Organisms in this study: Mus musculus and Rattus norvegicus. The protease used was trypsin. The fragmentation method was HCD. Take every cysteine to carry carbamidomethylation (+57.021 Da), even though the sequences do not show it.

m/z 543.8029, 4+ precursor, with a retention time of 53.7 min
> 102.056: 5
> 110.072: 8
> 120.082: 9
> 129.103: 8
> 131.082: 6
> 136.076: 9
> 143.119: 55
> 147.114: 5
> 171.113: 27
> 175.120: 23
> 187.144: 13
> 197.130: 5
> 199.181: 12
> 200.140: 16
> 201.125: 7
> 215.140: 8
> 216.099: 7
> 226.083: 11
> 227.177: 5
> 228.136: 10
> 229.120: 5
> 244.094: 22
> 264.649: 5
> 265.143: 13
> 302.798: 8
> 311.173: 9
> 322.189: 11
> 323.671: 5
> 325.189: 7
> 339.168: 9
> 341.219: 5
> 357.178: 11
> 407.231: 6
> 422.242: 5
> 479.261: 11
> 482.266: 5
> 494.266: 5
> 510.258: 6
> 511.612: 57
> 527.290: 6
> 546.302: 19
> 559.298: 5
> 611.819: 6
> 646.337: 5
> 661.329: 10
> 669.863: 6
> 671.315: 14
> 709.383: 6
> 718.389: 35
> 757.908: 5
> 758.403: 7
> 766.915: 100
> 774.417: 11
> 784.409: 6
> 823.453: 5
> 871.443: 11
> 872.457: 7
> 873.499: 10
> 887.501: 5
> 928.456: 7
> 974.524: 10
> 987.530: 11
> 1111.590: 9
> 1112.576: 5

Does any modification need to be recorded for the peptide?
The answer is no.

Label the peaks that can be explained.
y1 = 175.12, y4 = 546.30, y5 = 661.33, y6 = 774.42, y7 = 887.50, y8 = 974.52, y9 = 1111.59, y11(2+) = 669.86, y12(2+) = 718.39, y12(3+) = 479.26, y13(2+) = 766.92, y13(3+) = 511.61, y14(2+) = 823.45, b2 = 171.11, b5 = 527.29, y4-H2O(2+) = 264.65, y4-NH3(2+) = 265.14, y10-NH3(2+) = 611.82, y12-H2O(2+) = 709.38, y13-H2O(2+) = 757.91, y13-NH3(2+) = 758.40, b5-NH3 = 510.26, a2 = 143.12, internal PV = 197.13, internal LI-CO = 199.18, internal NL-CO = 200.14, internal SL = 201.13, internal EN-CO = 216.10, internal EN-H2O = 226.08, internal LI = 227.18, internal NL = 228.14, internal VE = 229.12, internal EN = 244.09, internal PVQ = 325.19, internal ENL-H2O = 339.17, internal NLI = 341.22, internal ENL = 357.18, internal PPVQ = 422.24, internal PPVQH = 559.30, internal PPVQHS = 646.34, imm E = 102.06, imm H = 110.07

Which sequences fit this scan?
AVENLIPPVQHSLLDQKDR
P(correct): 0.99

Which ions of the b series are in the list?
b2 and b5.

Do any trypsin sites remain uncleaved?
1 left uncut: after K17.

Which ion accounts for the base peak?
That peak, m/z 766.915, is y13(2+): the last 13 residues (PPVQHSLLDQKDR), charge 2+.

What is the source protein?
WD repeat-containing protein 7 (Wdr7, Q9ERH3, Rattus norvegicus), residues 303 to 321.